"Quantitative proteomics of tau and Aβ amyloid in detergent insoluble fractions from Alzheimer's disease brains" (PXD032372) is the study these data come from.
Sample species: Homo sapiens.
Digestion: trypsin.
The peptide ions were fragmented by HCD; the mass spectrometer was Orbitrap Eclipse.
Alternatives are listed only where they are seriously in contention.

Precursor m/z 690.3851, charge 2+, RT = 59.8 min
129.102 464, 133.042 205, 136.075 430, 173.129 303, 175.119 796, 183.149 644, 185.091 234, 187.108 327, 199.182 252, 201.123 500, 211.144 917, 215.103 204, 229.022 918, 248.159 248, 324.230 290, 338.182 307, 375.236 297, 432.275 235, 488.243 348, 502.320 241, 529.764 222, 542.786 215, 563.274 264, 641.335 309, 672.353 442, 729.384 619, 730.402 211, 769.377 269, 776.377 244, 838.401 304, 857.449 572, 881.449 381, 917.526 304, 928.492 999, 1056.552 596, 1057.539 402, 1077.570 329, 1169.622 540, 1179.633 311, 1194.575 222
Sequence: PLLQAQGLAPSER
Certainty: 0.99
Next best: none in contention
Modifications: none
Formula: C60H102N18O19
Monoisotopic mass: 1378.7569 Da
Share of listed intensity explained: 40%
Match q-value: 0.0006
Organism: Homo sapiens
Precursor neutral mass: 1378.756 Da
Order taken from the database: P1-L2, G7-A9, P10-E12
Fragment matches:
175.12 → y1
488.24 → y4
729.38 → y7
857.45 → y8
928.49 → y9
1056.55 → y10
1169.62 → y11
211.14 → b2
324.23 → b3
183.15 → a2